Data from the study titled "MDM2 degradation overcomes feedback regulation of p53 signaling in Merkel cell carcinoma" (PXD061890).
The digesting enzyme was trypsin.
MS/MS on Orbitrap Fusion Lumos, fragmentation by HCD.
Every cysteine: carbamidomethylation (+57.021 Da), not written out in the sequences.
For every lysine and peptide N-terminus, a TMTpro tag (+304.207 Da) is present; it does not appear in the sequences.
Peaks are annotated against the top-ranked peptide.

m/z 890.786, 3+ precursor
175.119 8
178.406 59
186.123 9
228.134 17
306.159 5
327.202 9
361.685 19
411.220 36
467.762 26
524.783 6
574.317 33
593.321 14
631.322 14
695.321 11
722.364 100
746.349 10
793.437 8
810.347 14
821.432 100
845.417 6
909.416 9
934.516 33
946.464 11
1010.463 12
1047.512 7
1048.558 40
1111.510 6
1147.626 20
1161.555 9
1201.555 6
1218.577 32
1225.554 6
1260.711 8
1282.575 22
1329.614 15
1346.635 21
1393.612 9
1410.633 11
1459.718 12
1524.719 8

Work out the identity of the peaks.
y_1 at 175.119; LN internal at 228.134; y_2 at 306.159; VLN internal at 327.202; b_3 at 593.321; y_5-CH4SO at 631.322; y_5 at 695.321; b_4 at 722.364; y_6-CH4SO at 746.349; a_5 at 793.437; y_6 at 810.347; b_5 at 821.432; y_7-CH4SO at 845.417; y_7 at 909.416; b_6 at 934.516; y_8-CH4SO at 946.464; y_8 at 1010.463; y_9-CH4SO at 1047.512; b_7 at 1048.558; y_9 at 1111.510; b_8 at 1147.626; y_10-CH4SO at 1161.555; y_11-CH4SO at 1218.577; y_10 at 1225.554; b_9 at 1260.711; y_11 at 1282.575; y_12-CH4SO at 1346.635; y_12-NH3 at 1393.612; y_12 at 1410.633; y_13-CH4SO at 1459.718

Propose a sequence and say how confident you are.
SSNEVLNVIQGNTTVDELM(ox)MR
Confidence: 90%
Also possible: SSNEVLNVIQGNTTVDELMM(ox)R 5%
These differ only in where the modification sits.

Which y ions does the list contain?
y1, y2, y5, y6, y7, y8, y9, y10, y11 and y12.

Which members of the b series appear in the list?
b3, b4, b5, b6, b7, b8 and b9.